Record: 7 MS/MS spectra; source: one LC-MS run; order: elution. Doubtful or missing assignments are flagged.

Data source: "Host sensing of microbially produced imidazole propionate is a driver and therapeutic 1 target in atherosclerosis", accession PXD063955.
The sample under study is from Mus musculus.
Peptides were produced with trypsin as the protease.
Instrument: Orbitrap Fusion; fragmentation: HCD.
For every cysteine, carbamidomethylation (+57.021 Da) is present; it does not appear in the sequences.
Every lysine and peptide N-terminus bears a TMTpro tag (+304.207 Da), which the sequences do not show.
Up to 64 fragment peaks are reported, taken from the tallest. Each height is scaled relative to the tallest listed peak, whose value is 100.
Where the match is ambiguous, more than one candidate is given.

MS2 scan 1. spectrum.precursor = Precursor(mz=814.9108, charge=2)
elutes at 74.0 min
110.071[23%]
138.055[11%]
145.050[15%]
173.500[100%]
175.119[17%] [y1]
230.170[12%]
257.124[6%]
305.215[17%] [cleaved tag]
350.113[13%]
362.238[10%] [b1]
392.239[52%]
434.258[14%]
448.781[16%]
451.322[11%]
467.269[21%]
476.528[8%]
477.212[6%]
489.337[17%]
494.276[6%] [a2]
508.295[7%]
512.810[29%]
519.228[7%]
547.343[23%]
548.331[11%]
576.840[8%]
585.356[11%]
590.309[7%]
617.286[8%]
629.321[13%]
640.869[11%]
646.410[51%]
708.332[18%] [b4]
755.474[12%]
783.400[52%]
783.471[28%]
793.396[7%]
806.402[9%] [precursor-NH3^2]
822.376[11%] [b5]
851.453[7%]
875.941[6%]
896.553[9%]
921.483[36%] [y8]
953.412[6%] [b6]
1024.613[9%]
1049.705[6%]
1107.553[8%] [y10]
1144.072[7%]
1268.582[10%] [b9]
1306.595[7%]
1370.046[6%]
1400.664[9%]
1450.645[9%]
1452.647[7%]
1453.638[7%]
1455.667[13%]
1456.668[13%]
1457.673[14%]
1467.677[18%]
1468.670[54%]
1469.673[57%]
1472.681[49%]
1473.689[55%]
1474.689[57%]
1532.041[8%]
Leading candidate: GCADNMTLTVSR
Reliability: very likely

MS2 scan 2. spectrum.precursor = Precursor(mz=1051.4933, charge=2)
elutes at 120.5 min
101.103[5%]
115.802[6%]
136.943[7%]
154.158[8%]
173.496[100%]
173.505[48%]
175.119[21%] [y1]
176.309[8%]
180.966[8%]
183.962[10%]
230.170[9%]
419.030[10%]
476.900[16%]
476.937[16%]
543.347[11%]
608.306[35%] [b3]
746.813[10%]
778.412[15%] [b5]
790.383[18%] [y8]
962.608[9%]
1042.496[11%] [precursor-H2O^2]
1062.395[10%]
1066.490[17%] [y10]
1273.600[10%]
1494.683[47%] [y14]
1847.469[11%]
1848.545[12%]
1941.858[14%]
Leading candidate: GMDGIEEFETGQGGSQR
Reliability: very likely

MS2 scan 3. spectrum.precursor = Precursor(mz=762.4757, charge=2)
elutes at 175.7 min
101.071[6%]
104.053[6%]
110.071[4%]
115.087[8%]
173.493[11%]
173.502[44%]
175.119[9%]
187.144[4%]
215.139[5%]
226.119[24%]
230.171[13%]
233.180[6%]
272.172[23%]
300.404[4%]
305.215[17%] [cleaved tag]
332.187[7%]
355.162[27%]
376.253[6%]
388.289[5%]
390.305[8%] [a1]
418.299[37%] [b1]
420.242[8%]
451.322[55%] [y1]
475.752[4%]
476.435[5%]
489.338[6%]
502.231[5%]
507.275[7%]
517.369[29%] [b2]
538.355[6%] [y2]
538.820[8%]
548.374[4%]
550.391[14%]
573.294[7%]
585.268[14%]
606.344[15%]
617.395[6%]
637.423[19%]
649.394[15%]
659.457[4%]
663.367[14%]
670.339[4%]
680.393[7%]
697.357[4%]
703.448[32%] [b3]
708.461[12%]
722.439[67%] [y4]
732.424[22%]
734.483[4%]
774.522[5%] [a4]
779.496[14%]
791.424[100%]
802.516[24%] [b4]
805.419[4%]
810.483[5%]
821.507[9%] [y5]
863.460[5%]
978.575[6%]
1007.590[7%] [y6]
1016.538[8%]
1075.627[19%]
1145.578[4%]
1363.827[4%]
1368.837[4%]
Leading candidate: LVWVPSSK
Reliability: near certain
Apparently also in the isolation window: ALQDMSSTAPPAPLQPSIR (3+, m/z 762.08): y1 175.119, b2 489.338, b3 617.395, b4 732.424, y7 810.483, b5 863.460, y9 978.575, y10 1075.627

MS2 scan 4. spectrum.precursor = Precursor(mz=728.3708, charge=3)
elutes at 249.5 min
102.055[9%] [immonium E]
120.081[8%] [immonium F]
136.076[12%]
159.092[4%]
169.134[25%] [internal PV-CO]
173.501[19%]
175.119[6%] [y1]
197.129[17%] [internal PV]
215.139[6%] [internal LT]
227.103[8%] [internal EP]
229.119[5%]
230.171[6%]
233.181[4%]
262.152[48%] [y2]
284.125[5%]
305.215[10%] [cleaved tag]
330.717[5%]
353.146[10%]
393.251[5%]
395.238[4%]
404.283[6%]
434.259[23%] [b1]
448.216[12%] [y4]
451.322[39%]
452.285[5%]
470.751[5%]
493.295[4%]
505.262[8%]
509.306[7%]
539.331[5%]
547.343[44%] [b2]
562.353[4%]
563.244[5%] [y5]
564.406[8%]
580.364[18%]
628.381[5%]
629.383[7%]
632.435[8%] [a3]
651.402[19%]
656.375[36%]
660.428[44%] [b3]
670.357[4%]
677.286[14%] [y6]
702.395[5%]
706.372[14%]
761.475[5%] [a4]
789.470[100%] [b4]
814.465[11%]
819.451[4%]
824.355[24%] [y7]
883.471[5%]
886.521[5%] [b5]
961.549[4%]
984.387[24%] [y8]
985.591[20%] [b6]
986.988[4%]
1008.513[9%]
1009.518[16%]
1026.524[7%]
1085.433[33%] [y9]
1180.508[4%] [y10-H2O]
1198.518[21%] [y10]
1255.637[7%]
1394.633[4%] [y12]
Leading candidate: ELIEPVLTCFNDADSR
Reliability: near certain
Apparently also in the isolation window: FGFPEGSVELYAEK (3+, m/z 727.73): y1 451.322, b2 509.306, y2 580.364, y3 651.402, b3 656.375, y4 814.465, b7 1026.524

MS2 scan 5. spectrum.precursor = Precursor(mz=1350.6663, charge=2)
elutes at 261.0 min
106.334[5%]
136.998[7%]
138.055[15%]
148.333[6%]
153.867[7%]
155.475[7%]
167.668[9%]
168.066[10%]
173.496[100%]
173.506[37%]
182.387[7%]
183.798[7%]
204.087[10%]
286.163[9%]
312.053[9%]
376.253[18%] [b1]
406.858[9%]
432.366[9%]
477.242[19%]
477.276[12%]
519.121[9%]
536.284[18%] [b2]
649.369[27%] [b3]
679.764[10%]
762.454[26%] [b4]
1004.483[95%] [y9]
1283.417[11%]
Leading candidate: ACLISLGYDIGNDPQGEAEFAR
Reliability: toss-up

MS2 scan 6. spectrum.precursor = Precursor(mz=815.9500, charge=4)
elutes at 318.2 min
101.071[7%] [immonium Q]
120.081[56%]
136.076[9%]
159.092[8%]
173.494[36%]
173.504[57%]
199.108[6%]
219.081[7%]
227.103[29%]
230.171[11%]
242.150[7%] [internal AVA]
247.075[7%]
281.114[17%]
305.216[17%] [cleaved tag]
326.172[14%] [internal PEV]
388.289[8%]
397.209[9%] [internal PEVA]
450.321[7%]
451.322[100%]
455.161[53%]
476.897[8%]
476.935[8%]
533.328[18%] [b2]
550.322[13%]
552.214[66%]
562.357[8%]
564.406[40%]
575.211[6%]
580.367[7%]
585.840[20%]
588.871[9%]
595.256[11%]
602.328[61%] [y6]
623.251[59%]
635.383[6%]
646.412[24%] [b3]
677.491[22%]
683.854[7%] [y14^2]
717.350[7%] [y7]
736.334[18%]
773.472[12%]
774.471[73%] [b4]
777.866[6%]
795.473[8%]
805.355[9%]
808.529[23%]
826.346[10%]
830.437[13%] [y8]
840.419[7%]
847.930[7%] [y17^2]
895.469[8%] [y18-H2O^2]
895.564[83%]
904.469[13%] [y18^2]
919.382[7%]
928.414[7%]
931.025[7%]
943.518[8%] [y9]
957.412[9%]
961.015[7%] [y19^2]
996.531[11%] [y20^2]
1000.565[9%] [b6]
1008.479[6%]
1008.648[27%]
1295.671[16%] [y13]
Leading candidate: DLLQPEVAVALLEAQAGTGHIIDPATSAR
Reliability: near certain

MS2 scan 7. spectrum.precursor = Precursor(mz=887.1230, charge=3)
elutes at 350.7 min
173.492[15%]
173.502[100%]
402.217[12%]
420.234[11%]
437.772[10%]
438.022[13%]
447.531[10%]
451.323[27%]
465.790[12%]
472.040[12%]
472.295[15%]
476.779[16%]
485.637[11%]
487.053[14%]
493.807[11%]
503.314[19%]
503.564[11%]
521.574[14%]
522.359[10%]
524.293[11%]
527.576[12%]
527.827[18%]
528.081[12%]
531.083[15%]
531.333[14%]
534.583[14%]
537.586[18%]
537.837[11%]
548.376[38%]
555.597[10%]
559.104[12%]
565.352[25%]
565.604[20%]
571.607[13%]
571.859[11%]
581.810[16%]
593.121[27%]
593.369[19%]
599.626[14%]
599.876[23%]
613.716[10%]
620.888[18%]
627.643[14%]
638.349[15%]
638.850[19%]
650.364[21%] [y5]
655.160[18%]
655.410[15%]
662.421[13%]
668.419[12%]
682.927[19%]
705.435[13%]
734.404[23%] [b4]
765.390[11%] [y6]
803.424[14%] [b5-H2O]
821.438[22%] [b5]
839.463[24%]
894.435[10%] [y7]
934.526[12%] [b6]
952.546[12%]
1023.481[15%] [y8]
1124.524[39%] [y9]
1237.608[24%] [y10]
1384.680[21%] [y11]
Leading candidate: SVNESLNNLFITEEDYQALR
Reliability: near certain